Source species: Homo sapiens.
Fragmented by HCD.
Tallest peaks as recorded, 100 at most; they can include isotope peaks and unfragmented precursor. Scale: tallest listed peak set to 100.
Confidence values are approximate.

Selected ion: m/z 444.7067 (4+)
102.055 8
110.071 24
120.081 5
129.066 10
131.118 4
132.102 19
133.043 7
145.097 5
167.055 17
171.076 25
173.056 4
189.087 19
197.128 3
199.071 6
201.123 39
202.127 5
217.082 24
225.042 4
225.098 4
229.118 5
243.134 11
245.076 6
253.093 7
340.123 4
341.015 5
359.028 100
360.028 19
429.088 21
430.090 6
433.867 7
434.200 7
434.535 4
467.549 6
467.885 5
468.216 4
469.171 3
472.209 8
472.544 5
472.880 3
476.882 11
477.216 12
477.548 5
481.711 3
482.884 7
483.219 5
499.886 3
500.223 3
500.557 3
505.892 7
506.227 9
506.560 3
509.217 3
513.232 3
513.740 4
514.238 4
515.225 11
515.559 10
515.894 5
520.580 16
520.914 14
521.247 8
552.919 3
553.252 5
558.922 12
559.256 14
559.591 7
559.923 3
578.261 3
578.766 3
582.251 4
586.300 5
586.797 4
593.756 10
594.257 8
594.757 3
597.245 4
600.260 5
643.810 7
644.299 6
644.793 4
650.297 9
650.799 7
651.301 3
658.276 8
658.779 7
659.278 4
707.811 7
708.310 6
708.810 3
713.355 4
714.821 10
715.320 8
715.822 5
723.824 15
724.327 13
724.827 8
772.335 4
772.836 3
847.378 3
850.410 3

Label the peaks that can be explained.
132.102  y1 +L
513.232  y4 +HDE
600.260  y5 +S
850.410  y7 +HI
586.300  y10++ +HAL
643.810  y11++ +D
723.824  y12++ +C(cam)
482.884  y12+++
520.580  y13+++ +L
558.922  y14+++ +D
217.082  b2 +TD
467.549  b12+++
505.892  b13+++ +D
243.134  y2-H2O
582.251  y5-H2O
714.821  y12-H2O++
199.071  b2-H2O
189.087  a2
340.123  int. SHD
469.171  int. SHDE
102.055  Imm-E
110.071  Imm-H
133.043  Imm-C(cam)
467.885  b12+++ isotope
468.216  b12+++ 2nd isotope
483.219  y12+++ isotope
506.227  b13+++ isotope
506.560  b13+++ 2nd isotope
520.914  y13+++ isotope
521.247  y13+++ 2nd isotope
559.256  y14+++ isotope
559.591  y14+++ 2nd isotope
559.923  y14+++ 3rd isotope
586.797  y10++ isotope
715.320  y12-H2O++ isotope
715.822  y12-H2O++ 2nd isotope
724.327  y12++ isotope
724.827  y12++ 2nd isotope

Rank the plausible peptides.
TDLC(cam)DHALHISHDEL
Confidence: firm, 99%
Runners-up: none in contention

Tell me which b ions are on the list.
b2, b12 and b13.

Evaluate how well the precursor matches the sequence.
The calculated m/z is 444.7059, so the error is +1.8 ppm.

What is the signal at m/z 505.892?
The peak at m/z 505.892 is assigned to b13+++, which represents the first 13 residues (TDLCDHALHISHD), charge 3+.